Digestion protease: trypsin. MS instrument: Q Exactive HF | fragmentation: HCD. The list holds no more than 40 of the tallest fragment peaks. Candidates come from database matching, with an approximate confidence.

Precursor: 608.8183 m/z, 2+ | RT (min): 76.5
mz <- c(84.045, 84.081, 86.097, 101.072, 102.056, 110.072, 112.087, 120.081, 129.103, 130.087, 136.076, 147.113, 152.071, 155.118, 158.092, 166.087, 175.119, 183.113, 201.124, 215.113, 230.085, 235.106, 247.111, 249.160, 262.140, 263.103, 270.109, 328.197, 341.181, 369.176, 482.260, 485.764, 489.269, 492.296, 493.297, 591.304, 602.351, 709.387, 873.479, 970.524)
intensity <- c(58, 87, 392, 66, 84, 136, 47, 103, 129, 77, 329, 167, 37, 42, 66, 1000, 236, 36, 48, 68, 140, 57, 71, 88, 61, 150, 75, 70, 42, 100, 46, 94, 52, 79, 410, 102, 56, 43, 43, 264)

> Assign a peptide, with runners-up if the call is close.
VM[+15.9949]PGDVIQVDK
Match confidence: almost certain

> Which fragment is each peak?
84.045 imm. Q-NH3 | 84.081 imm. K-NH3 | 86.097 imm. L/I | 101.072 imm. Q | 129.103 y(1)-H2O | 130.087 y(1)-NH3 | 147.113 y(1) | 183.113 b(2)-CH4SO | 247.111 b(2) | 262.140 y(2) | 270.109 PGD internal | 369.176 PGDV internal | 482.260 PGDVI internal | 485.764 y(9)^2 | 489.269 y(4) | 602.351 y(5) | 970.524 y(9)